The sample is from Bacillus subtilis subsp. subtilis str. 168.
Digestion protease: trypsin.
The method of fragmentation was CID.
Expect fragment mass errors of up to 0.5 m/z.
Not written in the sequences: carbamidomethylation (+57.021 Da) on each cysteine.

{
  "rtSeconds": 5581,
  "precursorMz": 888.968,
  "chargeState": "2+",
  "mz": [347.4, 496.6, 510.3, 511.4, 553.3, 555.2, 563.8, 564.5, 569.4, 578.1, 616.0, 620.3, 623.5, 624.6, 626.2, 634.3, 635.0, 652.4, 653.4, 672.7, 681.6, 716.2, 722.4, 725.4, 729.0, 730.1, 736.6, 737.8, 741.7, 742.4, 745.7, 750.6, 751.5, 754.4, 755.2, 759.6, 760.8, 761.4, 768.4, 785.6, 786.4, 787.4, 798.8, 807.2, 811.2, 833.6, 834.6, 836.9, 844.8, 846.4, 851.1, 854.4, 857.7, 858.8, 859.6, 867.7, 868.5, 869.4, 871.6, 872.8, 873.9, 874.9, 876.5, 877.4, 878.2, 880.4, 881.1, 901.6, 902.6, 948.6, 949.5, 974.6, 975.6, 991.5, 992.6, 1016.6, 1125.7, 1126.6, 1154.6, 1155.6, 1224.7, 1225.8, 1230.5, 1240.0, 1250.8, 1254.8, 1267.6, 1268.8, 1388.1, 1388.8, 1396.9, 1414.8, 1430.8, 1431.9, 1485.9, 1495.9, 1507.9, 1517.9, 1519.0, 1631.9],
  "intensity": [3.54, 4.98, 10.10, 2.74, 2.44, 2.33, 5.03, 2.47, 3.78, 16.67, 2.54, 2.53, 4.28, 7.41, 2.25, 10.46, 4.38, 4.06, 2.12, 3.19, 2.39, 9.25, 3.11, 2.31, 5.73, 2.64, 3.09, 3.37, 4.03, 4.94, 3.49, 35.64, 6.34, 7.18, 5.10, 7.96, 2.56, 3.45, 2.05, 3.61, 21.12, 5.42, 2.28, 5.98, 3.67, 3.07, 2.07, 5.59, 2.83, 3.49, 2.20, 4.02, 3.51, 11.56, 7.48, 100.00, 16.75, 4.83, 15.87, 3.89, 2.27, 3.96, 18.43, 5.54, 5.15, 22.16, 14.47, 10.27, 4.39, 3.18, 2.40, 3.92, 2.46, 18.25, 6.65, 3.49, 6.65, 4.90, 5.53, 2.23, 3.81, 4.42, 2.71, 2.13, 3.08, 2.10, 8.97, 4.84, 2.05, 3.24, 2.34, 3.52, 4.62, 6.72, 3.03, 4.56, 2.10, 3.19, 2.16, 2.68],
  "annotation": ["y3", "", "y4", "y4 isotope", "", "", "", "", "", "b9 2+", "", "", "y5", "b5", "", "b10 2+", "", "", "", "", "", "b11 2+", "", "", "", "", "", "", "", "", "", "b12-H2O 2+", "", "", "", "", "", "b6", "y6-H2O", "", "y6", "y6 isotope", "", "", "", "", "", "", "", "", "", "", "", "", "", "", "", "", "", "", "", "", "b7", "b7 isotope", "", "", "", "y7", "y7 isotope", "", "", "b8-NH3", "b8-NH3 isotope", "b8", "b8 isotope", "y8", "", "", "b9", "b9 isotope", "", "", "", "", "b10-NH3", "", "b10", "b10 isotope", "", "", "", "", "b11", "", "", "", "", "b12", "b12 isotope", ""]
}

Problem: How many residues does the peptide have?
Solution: 14 amino acid residues.

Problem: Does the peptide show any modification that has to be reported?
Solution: Yes, it has carbamylation on the N-terminus.

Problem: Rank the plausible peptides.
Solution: (+43.01)-LIPRTHDDYIYSLK (prob. 85%) or none of these (prob. 15%)

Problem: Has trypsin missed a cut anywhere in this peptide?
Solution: Total missed: 1 (after R4).

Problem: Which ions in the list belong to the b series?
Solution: b5, b6, b7, b8, b9, b10, b11 and b12.

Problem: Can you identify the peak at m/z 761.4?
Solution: m/z 761.4 = b6; the first 6 residues (LIPRTH), charge 1+.